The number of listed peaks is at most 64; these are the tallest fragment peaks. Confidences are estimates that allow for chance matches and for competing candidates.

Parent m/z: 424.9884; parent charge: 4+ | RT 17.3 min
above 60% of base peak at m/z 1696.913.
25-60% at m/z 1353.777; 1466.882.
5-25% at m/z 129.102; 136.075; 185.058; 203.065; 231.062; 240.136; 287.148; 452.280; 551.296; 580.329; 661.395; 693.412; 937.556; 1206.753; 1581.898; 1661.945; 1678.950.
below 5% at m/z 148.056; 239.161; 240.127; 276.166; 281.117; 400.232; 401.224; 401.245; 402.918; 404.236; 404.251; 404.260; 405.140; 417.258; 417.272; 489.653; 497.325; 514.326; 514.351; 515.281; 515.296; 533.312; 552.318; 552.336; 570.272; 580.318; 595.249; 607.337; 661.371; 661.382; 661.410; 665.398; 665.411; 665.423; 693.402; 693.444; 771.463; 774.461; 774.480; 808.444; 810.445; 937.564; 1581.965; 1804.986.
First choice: DDIFRIYIKEKKE
How sure: firm, 99%
Close rivals: n/a
Chemical formula: C78H125N19O23 | Theoretical neutral mass: 1695.9196 Da | Mass error: +2.9 ppm | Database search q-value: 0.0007 | Protein match: Sequestosome-1 (SQSTM1, Q13501) | Location: 92-104 | Protein's organism: Homo sapiens | Precursor neutral mass: 1695.924 Da | Stretches of unproven order: R5-I6
Fragment assignments: 1466.882 -> y11 | 1353.777 -> y10 | 1581.898 -> y12 | 1206.753 -> y9 | 231.062 -> b2 | 203.065 -> a2 | 937.556 -> y7 | 136.075 -> Imm-Y | 580.329 -> int(FRIY) | 661.382 -> y5 | 774.480 -> y6 | 402.918 -> y9^3 | 276.166 -> y2 | 404.251 -> y3 | 417.258 -> int(IFR) | 533.312 -> y4 | 515.281 -> y4-18 | 148.056 -> y1

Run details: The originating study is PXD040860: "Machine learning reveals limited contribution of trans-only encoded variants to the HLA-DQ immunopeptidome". The sample was obtained from Homo sapiens. The sample: run type: fraction series; strain: IHW09063; material: HLA-homozygous B lymphoblastoid cells; medium: RPMI with 15% fetal bovine serum and sodium pyruvate; extract: HLA-DQ-bound peptides (SPVL3 antibody affinity eluate); fraction: RP-HPLC fraction 21. Proteolytic digestion was not part of the sample preparation. Data acquired on TripleTOF 5600.